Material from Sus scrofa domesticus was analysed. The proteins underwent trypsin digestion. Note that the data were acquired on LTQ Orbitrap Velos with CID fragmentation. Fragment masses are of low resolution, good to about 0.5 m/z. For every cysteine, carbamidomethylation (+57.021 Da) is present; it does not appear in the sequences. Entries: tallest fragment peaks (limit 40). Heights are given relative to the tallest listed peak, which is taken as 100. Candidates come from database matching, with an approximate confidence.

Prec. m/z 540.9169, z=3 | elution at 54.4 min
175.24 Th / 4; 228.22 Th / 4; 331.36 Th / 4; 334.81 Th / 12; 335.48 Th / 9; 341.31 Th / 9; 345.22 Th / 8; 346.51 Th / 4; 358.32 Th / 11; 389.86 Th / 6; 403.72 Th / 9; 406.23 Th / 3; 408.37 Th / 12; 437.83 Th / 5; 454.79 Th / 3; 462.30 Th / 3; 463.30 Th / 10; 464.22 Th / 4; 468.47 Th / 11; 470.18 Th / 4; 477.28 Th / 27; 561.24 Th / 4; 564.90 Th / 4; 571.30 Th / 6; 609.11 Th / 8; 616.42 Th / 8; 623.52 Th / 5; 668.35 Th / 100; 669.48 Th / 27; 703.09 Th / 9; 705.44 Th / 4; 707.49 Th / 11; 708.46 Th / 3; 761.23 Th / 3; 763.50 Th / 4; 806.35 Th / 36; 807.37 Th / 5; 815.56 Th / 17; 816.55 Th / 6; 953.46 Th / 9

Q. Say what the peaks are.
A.
* 571.30 = y4
* 668.35 = y5 +P
* 334.81 = y5++
* 815.56 = y6 +F
* 408.37 = y6++
* 703.09 = y11++
* 345.22 = b3 +DTK
* 806.35 = b7
* 403.72 = b7++
* 953.46 = b8 +F
* 477.28 = b8++
* 406.23 = y3-H2O
* 468.47 = b8-H2O++
* 669.48 = y5 M+1
* 807.37 = b7 M+1
* 816.55 = y6 M+1

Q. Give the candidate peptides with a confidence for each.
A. DTKDSCVFPFNYK 99%

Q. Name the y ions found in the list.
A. y4, y5, y6 and y11.

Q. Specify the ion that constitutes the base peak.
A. mz=668.35; ion=y5; description=the last 5 residues (PFNYK), charge 1+

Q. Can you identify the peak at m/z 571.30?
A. Ion y4 is the peak at m/z 571.30: the last 4 residues (FNYK), charge 1+.

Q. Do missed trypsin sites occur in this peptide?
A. Yes; the enzyme missed 1, after K3.